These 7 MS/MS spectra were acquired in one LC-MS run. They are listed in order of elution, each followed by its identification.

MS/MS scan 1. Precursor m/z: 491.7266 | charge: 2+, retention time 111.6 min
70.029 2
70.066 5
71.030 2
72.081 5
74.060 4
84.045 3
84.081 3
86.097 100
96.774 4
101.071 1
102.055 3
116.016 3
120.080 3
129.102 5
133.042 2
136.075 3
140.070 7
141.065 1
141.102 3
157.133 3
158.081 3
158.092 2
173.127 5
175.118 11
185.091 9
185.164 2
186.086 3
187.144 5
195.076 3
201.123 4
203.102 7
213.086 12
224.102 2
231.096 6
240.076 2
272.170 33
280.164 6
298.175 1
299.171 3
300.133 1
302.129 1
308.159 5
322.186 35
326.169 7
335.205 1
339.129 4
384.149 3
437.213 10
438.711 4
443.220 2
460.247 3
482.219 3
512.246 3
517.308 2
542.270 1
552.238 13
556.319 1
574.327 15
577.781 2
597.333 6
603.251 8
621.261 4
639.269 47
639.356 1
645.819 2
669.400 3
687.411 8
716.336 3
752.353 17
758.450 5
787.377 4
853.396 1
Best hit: ETLSDDFR - 99%
Chemical formula: C41H63N11O17; Share of listed intensity explained: 58%; Bond coverage: 7 of 7; Measured neutral mass: 981.439 Da
Assigned peaks: 74.060 [Imm-T]; 84.045 [Imm-E-H2O]; 86.097 [Imm-L/I]; 102.055 [a1]; 120.080 [Imm-F]; 158.092 [y1-NH3]; 173.127 [internal-LS-CO]; 175.118 [y1]; 201.123 [internal-LS]; 203.102 [a2]; 213.086 [b2-H2O]; 231.096 [b2]; 322.186 [y2]; 326.169 [b3-H2O]; 437.213 [y3]; 552.238 [y4]; 621.261 [y5-H2O]; 639.269 [y5]; 752.353 [y6]; 853.396 [y7]

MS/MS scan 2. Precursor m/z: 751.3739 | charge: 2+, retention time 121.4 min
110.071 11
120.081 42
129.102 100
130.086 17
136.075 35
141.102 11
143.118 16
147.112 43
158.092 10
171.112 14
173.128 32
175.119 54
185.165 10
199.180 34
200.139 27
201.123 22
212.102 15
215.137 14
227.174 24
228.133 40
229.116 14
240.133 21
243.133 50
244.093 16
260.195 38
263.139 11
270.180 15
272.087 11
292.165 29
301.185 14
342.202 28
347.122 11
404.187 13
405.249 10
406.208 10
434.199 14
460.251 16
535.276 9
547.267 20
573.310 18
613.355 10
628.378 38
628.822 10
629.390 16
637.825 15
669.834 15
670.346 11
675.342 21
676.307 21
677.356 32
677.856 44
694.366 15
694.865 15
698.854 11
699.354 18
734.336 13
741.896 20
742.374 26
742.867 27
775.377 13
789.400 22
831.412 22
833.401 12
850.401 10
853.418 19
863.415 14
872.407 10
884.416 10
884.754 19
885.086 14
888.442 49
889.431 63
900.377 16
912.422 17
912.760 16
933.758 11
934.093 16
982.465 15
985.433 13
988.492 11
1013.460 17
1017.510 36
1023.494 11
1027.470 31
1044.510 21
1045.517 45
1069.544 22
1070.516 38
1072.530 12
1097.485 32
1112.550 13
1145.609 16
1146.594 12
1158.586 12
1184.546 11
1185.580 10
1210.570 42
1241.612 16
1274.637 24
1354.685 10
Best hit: YKIDEGGGAFYGPK - 90%
Chemical formula: C70H100N16O21; Share of listed intensity explained: 19%; Bond coverage: 7 of 13; Measured neutral mass: 1500.733 Da
Assigned peaks: 120.081 [Imm-F]; 129.102 [y1-H2O]; 130.086 [y1-NH3]; 136.075 [Imm-Y]; 147.112 [y1]; 292.165 [b2]; 301.185 [y3]; 405.249 [b3]; 669.834 [y13++]; 853.418 [y9]; 982.465 [y10]; 1097.485 [y11]; 1210.570 [y12]

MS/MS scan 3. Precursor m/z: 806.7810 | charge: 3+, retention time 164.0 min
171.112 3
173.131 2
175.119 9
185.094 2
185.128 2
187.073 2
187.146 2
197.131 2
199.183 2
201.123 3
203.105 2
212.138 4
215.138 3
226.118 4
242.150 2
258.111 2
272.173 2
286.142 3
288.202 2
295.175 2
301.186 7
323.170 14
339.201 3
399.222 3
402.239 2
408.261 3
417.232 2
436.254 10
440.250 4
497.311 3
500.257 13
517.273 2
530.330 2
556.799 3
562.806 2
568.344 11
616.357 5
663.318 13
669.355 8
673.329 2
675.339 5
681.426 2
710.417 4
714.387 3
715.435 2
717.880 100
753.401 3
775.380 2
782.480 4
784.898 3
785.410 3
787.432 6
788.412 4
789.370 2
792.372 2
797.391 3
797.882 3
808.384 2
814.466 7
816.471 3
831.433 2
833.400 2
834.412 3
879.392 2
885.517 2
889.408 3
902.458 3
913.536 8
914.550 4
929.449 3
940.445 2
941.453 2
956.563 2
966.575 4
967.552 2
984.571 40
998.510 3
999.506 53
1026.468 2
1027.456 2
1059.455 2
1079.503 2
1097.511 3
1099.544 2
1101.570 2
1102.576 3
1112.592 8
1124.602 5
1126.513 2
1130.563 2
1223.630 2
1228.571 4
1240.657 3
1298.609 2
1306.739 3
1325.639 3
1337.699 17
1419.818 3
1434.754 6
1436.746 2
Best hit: TTTLKPTAVAPPQLPDQEELIR - 99%
Chemical formula: C107H180N28O35; Share of listed intensity explained: 66%; Bond coverage: 14 of 21; Measured neutral mass: 2417.321 Da
Assigned peaks: 171.112 [internal-AV]; 175.119 [y1]; 185.094 [b2-H2O]; 187.146 [internal-TL-CO]; 203.105 [b2]; 215.138 [internal-TL]; 226.118 [internal-PQ]; 242.150 [internal-QL]; 286.142 [b3-H2O]; 288.202 [y2]; 323.170 [internal-PPQ]; 339.201 [internal-PQL]; 399.222 [b4-H2O]; 417.232 [b4]; 436.254 [internal-PPQL]; 440.250 [internal-PTAVA]; 500.257 [y8++]; 530.330 [y4]; 556.799 [y9++]; 669.355 [y11++]; 710.417 [b14++]; 717.880 [y12++]; 753.401 [y13++]; 787.432 [y6]; 814.466 [b8]; 902.458 [y7]; 913.536 [b9]; 966.575 [b10-H2O]; 967.552 [b10-NH3]; 984.571 [b10]; 999.506 [y8]; 1112.592 [y9]; 1223.630 [y10-NH3]; 1240.657 [y10]; 1306.739 [b13]; 1337.699 [y11]; 1419.818 [b14]; 1434.754 [y12]

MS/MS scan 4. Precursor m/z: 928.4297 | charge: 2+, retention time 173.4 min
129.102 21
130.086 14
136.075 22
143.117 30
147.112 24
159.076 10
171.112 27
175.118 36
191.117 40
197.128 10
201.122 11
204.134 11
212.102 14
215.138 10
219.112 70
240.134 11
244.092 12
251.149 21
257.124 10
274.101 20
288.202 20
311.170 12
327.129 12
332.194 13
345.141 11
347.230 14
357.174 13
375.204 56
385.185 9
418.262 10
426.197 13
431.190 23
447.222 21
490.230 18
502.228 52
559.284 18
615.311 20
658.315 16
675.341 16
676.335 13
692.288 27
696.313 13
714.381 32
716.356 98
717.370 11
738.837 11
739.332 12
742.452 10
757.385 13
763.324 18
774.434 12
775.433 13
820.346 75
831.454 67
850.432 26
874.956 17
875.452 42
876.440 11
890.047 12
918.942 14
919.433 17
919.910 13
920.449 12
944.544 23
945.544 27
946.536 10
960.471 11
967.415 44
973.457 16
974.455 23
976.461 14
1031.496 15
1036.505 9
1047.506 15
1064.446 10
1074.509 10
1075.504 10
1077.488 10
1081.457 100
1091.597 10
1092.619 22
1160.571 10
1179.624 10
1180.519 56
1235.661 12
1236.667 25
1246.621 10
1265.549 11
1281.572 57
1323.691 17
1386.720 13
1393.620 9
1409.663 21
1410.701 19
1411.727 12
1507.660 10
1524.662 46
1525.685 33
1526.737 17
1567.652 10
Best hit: AFIDQTVNFGASDDPMK - 99%
Chemical formula: C81H122N20O28S; Share of listed intensity explained: 38%; Bond coverage: 13 of 16; Measured neutral mass: 1854.845 Da
Assigned peaks: 129.102 [y1-H2O]; 130.086 [y1-NH3]; 147.112 [y1]; 191.117 [a2]; 219.112 [b2]; 274.101 [internal-ASD]; 327.129 [internal-DQT-H2O]; 332.194 [b3]; 345.141 [internal-DQT]; 357.174 [internal-IDQ]; 375.204 [y3]; 447.222 [b4]; 490.230 [y4]; 658.315 [b6-H2O]; 692.288 [y6]; 696.313 [y13-H2O++]; 757.385 [b7-H2O]; 763.324 [y7]; 820.346 [y8]; 919.910 [p-NH3++]; 967.415 [y9]; 1036.505 [b9]; 1081.457 [y10]; 1180.519 [y11]; 1281.572 [y12]; 1524.662 [y14]

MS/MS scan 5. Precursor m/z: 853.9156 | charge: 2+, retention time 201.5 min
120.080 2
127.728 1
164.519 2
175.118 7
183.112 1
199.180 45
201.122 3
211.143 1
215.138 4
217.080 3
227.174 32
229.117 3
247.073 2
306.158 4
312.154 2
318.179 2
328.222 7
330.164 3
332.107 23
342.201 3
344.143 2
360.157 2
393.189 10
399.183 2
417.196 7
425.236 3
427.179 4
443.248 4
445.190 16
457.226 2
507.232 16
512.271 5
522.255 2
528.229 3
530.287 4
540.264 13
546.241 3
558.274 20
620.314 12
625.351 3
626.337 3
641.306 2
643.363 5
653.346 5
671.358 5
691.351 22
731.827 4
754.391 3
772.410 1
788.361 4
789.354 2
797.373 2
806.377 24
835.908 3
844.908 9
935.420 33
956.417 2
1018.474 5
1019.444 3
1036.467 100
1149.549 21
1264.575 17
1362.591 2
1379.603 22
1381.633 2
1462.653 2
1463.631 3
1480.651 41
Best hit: LLTDDITEDALNSMR - 99%
Chemical formula: C70H119N19O28S; Share of listed intensity explained: 89%; Bond coverage: 14 of 14; Measured neutral mass: 1705.817 Da
Assigned peaks: 175.118 [y1]; 199.180 [a2]; 201.122 [internal-DI-CO]; 215.138 [internal-LT]; 217.080 [internal-TD]; 227.174 [b2]; 229.117 [internal-DI]; 306.158 [y2]; 312.154 [internal-LTD-H2O]; 328.222 [b3]; 330.164 [internal-LTD]; 332.107 [internal-TDD]; 344.143 [internal-DDI]; 393.189 [y3]; 425.236 [b4-H2O]; 443.248 [b4]; 445.190 [internal-LTDD]; 507.232 [y4]; 540.264 [b5-H2O]; 558.274 [b5]; 620.314 [y5]; 643.363 [a6]; 653.346 [b6-H2O]; 671.358 [b6]; 691.351 [y6]; 731.827 [y13-H2O++]; 754.391 [b7-H2O]; 772.410 [b7]; 788.361 [y7-H2O]; 789.354 [y7-NH3]; 797.373 [y14++]; 806.377 [y7]; 844.908 [p-H2O++]; 935.420 [y8]; 1019.444 [y9-NH3]; 1036.467 [y9]; 1149.549 [y10]; 1264.575 [y11]; 1379.603 [y12]; 1462.653 [y13-H2O]; 1463.631 [y13-NH3]; 1480.651 [y13]

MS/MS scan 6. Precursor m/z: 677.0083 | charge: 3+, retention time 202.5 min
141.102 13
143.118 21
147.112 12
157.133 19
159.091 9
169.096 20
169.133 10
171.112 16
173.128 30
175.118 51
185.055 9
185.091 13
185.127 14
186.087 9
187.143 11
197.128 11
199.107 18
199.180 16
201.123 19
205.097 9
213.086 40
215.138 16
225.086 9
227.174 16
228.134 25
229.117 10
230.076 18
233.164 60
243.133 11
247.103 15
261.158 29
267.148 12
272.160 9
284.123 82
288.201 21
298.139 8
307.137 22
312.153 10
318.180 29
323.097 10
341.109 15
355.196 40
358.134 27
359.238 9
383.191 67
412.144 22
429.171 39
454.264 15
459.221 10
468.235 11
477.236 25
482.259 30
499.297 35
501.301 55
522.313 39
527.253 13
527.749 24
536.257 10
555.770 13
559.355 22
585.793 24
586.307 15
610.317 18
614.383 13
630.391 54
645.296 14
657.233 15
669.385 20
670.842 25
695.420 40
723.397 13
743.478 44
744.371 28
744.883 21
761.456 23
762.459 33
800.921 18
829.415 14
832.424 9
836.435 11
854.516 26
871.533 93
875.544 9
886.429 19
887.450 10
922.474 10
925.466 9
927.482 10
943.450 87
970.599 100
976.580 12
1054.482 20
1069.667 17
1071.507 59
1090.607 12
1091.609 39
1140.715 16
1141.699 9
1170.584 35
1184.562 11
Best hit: DNQALFGIVQGGC(+57.02)FPHLR - 99%
Chemical formula: C90H137N27O25S; Share of listed intensity explained: 28%; Bond coverage: 14 of 17; Measured neutral mass: 2028.003 Da
Assigned peaks: 175.118 [y1]; 230.076 [b2]; 288.201 [y2]; 318.180 [internal-LFG]; 341.109 [b3-NH3]; 358.134 [b3]; 412.144 [b4-NH3]; 429.171 [b4]; 522.313 [y4]; 527.749 [y9-NH3++]; 536.257 [y9++]; 585.793 [y10++]; 669.385 [y5]; 670.842 [y12++]; 744.371 [y13++]; 800.921 [y14++]; 829.415 [y6]; 836.435 [y15++]; 886.429 [y7]; 943.450 [y8]; 1054.482 [y9-NH3]; 1071.507 [y9]; 1170.584 [y10]

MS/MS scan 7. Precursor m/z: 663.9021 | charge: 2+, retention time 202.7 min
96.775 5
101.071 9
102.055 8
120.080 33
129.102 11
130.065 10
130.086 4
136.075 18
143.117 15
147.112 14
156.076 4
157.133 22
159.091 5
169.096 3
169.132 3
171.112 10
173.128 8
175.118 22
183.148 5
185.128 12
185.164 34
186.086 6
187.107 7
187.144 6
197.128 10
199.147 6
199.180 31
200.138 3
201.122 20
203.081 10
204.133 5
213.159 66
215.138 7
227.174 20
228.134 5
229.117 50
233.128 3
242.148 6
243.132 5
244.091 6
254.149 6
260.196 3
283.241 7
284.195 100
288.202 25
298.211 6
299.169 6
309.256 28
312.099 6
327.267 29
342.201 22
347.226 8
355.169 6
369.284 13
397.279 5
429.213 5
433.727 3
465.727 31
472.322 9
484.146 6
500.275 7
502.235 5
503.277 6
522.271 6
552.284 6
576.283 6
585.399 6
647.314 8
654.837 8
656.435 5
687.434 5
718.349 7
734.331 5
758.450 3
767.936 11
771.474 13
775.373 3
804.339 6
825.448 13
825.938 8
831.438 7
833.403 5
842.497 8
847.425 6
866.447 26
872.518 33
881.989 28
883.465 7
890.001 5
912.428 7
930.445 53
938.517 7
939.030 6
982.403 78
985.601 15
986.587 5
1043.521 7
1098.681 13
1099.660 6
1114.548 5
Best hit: VELLGQNLLSLK - 90%
Chemical formula: C60H107N15O18; Share of listed intensity explained: 16%; Bond coverage: 7 of 11; Measured neutral mass: 1325.790 Da
Assigned peaks: 101.071 [Imm-Q]; 102.055 [Imm-E]; 129.102 [y1-H2O]; 130.086 [y1-NH3]; 147.112 [y1]; 201.122 [a2]; 229.117 [b2]; 260.196 [y2]; 342.201 [b3]; 347.226 [y3]; 687.434 [y6]; 872.518 [y8]; 985.601 [y9]; 1098.681 [y10]

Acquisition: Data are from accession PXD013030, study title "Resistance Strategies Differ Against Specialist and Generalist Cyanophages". Experimental condition: organism: Synechococcus; treatment: cyanophage infection. Proteins were proteolysed with trypsin. MS2 spectra: HCD, acquired on Q Exactive.